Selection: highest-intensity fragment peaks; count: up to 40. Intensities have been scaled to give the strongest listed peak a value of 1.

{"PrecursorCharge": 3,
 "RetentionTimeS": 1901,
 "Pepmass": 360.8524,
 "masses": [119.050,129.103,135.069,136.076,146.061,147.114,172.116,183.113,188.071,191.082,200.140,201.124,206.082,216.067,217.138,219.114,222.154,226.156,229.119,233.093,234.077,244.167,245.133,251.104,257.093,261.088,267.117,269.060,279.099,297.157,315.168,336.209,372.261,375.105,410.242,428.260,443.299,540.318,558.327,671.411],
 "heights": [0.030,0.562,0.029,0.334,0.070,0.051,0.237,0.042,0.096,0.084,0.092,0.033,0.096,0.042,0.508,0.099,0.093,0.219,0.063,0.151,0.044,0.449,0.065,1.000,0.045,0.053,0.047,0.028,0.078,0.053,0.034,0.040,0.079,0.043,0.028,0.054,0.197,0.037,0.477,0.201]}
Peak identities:
y1 +K: 147.11
y2 +P: 244.17
y3 +K: 372.26
y4 +A: 443.30
y4 2+: 222.15
y5 +D: 558.33
y6 +L: 671.41
y6 2+: 336.21
b2 +DY: 279.10
y1-H2O: 129.10
y2-H2O: 226.16
y5-H2O: 540.32
b2-H2O: 261.09
a2: 251.10
int. AK: 200.14
int. LD-CO: 201.12
int. ML-CO: 217.14
int. LD: 229.12
int. ML: 245.13
int. DAK: 315.17
Imm-Y: 136.08
First choice: DYMLDAKPK
P(correct): 99%
Mods: none; Calculated mass: 1079.5321 Da; Share of listed intensity explained: 78%; Backbone bonds with an ion: 7 of 8; From protein: Ubiquitin carboxyl-terminal hydrolase MINDY-2 (MINDY2, Q8NBR6); Position in protein: 301-309; Protein's organism: Homo sapiens; Precursor neutral mass: 1079.535 Da; Order taken from the database: D1-Y2

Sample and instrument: Derived from Homo sapiens. The peptide ions were fragmented by HCD.